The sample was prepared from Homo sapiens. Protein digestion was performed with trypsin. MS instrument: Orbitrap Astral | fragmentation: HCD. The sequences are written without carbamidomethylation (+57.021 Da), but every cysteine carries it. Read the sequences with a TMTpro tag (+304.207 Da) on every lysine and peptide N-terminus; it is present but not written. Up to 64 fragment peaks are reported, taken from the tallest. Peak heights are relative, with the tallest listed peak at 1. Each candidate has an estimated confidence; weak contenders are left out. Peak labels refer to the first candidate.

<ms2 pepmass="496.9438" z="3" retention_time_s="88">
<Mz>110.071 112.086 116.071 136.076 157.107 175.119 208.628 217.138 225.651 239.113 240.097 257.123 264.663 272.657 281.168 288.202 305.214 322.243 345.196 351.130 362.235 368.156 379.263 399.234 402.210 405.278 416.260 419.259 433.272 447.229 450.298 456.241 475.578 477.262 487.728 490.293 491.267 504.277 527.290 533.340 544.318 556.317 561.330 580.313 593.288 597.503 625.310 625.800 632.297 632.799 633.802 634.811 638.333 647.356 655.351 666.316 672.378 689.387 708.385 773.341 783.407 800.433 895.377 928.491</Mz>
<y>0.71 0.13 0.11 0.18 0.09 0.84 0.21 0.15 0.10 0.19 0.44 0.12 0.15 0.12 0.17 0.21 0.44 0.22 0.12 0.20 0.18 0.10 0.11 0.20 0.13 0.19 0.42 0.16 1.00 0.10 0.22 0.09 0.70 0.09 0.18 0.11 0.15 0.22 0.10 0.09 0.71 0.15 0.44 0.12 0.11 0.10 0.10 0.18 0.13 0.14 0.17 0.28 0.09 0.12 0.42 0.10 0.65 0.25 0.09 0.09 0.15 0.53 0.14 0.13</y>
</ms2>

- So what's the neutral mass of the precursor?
  1487.810 Da [(m/z − 1.00728) × 3].

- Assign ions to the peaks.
  112.09 is immonium R-NH3, 157.11 is y1-H2O, 175.12 is y1, 257.12 is int QQ, 288.20 is y2, 305.21 is cleaved tag, 399.23 is y3-NH3, 405.28 is a1, 416.26 is y3, 433.27 is b1, 456.24 is y7-NH3²⁺, 491.27 is p-NH3³⁺, 527.29 is y4-NH3, 533.34 is a2, 544.32 is y4, 561.33 is b2, 655.35 is y5-NH3, 672.38 is y5, 689.39 is b3, 783.41 is y6-NH3, 800.43 is y6, 928.49 is y7

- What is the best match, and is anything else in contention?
  QQQQQQQLR
Estimated confidence: 99%

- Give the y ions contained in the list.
  y1, y2, y3, y4, y5, y6 and y7.